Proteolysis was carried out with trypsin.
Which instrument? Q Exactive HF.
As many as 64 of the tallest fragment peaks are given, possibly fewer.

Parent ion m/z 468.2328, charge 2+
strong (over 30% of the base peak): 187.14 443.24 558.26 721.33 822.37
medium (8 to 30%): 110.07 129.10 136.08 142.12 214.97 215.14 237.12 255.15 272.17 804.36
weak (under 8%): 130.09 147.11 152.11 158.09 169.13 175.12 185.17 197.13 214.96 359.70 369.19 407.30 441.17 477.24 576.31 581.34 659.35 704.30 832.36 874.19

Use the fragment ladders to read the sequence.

The precursor sits at m/z 468.2328 with charge 2+, so the neutral mass is 934.451 Da.

y series (read from the C-terminus; start 19.018, water plus a proton):
y1 175.12: +156.10 = R
y2 272.17: +97.05 = P
y4 443.24: +171.07 = a gap, perhaps G + N
y5 558.26: +115.02 = D
y6 721.33: +163.07 = Y
y7 822.37: +101.04 = T
Going from the last y ion to the whole peptide (MH+): 113.09 = L/I

That gives LTYD(171.07 Da)PR; these steps do not settle the rest. L stands for leucine or isoleucine, which have the same mass.

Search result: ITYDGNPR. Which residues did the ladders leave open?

Gap 171.07 -> GN (171.064)
Calculated mass 934.451 Da; observed 934.451 Da.

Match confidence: 99%
Explained peaks: y6 (721.33), y4 (443.24), y7 (822.37), y5 (558.26), a2 (187.14), immonium Y (136.08), y2-NH3 (255.15), b2 (215.14), y2 (272.17), y7-H2O (804.36), b2-H2O (197.13), y1 (175.12), y6-NH3 (704.30), y3-NH3 (369.19), y1-NH3 (158.09)